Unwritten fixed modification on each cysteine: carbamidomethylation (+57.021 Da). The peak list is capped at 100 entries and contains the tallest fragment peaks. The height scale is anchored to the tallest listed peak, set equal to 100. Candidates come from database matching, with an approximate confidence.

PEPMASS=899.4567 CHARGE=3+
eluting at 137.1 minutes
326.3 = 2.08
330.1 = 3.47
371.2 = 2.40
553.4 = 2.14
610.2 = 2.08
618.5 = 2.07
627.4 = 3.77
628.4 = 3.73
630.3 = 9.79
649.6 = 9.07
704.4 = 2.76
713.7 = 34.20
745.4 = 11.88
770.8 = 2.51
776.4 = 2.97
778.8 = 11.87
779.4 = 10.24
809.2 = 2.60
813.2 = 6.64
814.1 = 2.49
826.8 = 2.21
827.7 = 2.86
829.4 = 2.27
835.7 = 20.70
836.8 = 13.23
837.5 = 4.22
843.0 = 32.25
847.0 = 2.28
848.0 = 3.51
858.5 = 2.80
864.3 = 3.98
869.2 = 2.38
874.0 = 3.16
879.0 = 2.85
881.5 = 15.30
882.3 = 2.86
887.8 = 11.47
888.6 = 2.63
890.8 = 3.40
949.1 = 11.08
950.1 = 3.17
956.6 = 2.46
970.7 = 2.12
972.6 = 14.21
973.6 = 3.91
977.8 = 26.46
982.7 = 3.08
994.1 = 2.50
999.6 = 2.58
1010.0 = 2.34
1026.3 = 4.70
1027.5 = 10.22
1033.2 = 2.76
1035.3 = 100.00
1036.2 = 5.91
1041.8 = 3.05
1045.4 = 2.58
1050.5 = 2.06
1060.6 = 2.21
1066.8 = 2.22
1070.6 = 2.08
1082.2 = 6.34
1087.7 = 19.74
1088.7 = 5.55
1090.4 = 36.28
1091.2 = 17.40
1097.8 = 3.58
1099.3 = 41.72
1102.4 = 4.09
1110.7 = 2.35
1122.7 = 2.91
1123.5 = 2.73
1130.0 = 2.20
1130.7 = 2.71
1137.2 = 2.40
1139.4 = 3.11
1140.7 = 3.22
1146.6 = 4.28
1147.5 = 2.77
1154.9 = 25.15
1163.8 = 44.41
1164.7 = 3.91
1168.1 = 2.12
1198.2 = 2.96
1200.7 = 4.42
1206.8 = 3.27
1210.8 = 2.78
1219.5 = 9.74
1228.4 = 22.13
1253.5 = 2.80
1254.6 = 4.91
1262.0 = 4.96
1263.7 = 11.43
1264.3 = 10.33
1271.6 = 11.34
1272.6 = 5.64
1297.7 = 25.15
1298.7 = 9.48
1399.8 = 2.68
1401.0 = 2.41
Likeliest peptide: GLAEEQN[Deamidated]GVQLMKPIDNLDNLLDR - 0.98
Modifications: deamidation on N7 | Error: -0.2 ppm | Backbone bonds with an ion: 18 of 23 | Protein match: Fructose-bisphosphate aldolase class 1 (fda, A6QK93) | Taxon: Staphylococcus aureus
Annotated peaks:
m/z 371.2: b4
m/z 630.3: y5
m/z 649.6: y11 2+
m/z 713.7: y12 2+
m/z 745.4: y6
m/z 778.8: y13 2+
m/z 835.7: y14 2+
m/z 843.0: y22 3+
m/z 858.5: y7
m/z 881.5: b9-H2O
m/z 882.3: b9-H2O M+1
m/z 949.1: y16 2+
m/z 972.6: y8
m/z 973.6: y8 M+1
m/z 977.8: y17 2+
m/z 1027.5: b10
m/z 1035.3: y18 2+
m/z 1070.6: y9-NH3
m/z 1087.7: y9
m/z 1088.7: y9 M+1
m/z 1091.2: b20 2+
m/z 1099.3: y19 2+
m/z 1140.7: b11
m/z 1154.9: y20-H2O 2+
m/z 1163.8: y20 2+
m/z 1200.7: y10
m/z 1228.4: y21 2+
m/z 1263.7: y22 2+
m/z 1271.6: b12
m/z 1272.6: b12 M+1
m/z 1297.7: y11
m/z 1298.7: y11 M+1
m/z 1399.8: b13
m/z 1401.0: b13 M+1

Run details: Sample origin: Staphylococcus aureus subsp. aureus str. Newman. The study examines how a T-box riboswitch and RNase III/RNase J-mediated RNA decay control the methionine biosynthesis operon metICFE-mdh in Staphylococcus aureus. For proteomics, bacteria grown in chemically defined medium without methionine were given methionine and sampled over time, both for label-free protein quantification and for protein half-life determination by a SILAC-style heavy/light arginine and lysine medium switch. The digest was prepared with trypsin. Note that fragmentation was by CID. Fragments were measured at unit resolution, so match them within 0.5 m/z.